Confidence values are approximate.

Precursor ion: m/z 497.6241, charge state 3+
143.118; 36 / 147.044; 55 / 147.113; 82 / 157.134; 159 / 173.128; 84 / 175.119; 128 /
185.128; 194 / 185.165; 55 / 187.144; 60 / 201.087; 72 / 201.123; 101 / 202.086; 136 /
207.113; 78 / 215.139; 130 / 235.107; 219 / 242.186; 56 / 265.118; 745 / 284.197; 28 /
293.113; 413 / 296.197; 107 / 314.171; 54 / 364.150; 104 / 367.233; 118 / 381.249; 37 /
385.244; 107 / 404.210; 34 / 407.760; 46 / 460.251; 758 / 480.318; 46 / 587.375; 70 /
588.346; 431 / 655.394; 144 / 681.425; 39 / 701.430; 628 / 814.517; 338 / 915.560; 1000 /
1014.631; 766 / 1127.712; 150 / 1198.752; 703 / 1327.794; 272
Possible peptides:
1) YEAIVTILKPSTR	99%
Elemental formula: C68H115N17O20
Theoretical neutral mass: 1489.8504 Da
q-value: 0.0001
From protein: tRNA (adenine(58)-N(1))-methyltransferase non-catalytic subunit TRM6 (Trmt6, Q8CE96)
Location: 155-167
Taxon: Mus musculus
Neutral mass: 1489.850 Da
Annotation: 175.119 -> y1, 460.251 -> y4, 588.346 -> y5, 701.430 -> y6, 814.517 -> y7, 407.760 -> y7²⁺, 915.560 -> y8, 1014.631 -> y9, 1127.712 -> y10, 1198.752 -> y11, 1327.794 -> y12, 293.113 -> b2, 364.150 -> b3, 655.394 -> y12-H2O²⁺, 265.118 -> a2, 157.134 -> internal AI-CO, 173.128 -> internal VT-CO, 185.128 -> internal AI, 187.144 -> internal TI-CO, 201.087 -> internal EA, 201.123 -> internal VT, 215.139 -> internal TI, 242.186 -> internal LK, 284.197 -> internal AIV, 314.171 -> internal EAI, 385.244 -> internal AIVT

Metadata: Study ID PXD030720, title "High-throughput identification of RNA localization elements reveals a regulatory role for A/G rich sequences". Sample source (organism): Mus musculus. The study identifies RNA sequence elements in mouse 3′ UTRs that direct transcripts to neurites, using a massively parallel reporter assay in neuronal cell lines. Proteins binding the identified localization elements were found by pull-down with desthiobiotinylated RNA probes from lysates of differentiated CAD or N2a cells, followed by LC-MS/MS. The sample: material: RNA pull-down eluate from differentiated neuronal cell lysate; extract: desthiobiotinylated RNA affinity purification. Proteins were subjected to digestion with trypsin. Acquisition was done on Q Exactive HF. Fragments with a clear isotope pattern were recalculated as singly charged ions.